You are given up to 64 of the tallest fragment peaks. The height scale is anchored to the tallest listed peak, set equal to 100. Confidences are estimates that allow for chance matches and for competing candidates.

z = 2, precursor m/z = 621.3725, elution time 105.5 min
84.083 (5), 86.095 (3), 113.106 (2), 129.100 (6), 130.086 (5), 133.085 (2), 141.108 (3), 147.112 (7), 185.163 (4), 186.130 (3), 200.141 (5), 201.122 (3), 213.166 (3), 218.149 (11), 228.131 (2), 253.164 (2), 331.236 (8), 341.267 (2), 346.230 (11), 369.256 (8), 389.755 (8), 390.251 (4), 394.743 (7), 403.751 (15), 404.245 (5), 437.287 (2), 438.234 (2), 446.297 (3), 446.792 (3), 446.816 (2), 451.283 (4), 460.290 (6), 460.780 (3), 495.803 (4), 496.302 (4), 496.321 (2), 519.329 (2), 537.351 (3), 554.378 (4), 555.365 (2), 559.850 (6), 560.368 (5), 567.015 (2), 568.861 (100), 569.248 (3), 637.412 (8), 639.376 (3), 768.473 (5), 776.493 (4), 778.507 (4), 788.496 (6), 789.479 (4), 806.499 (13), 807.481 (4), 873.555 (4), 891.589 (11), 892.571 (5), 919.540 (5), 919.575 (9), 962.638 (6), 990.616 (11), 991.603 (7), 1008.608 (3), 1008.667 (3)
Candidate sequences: unidentified
Measured neutral mass: 1240.730 Da

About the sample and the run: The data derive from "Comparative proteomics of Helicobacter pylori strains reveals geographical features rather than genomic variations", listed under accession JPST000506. Sample details: organism: Helicobacter pylori. Proteolysis was carried out with trypsin.